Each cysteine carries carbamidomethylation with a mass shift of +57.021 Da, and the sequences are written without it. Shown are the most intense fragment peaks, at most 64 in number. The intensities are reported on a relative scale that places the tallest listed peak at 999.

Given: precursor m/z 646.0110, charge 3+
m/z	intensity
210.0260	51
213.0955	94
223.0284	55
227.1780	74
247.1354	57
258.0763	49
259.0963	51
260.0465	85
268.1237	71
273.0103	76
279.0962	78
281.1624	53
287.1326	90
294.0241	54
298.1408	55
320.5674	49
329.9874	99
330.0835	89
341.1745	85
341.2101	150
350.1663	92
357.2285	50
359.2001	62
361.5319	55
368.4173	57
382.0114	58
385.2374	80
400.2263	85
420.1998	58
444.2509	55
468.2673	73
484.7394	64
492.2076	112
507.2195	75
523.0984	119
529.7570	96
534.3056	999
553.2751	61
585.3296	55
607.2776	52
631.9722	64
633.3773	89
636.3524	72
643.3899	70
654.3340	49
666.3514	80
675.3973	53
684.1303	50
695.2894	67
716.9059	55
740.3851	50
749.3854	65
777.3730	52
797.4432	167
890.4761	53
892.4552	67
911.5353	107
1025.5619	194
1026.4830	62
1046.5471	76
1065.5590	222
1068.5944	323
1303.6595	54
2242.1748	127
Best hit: LNNVKDIIDYDVPVYR [fairly confident]
Mods: none; Molecular formula: C88H138N22O27; Monoisotopic mass: 1935.0102 Da; Error: +0.5 ppm; Bonds covered: 5 of 15; Source protein: Large ribosomal subunit protein mL38 (MRPL35, Q06678); Protein's organism: Saccharomyces cerevisiae; Measured neutral mass: 1935.011 Da; Order not fixed by the main ion series: L1-I7, Y10-D11, P13-R16
Fragment ions: 534.31 (y4) | 633.38 (y5) | 666.35 (b6-H2O) | 797.44 (b7) | 1025.56 (b9) | 1026.48 (y8) | 1303.66 (b11)

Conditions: The sample was taken from Saccharomyces cerevisiae. Experimental condition: material: mitochondria. The digest was prepared with trypsin. Note that the instrument was impact II. Fragments with a clear isotope pattern were recalculated as singly charged ions.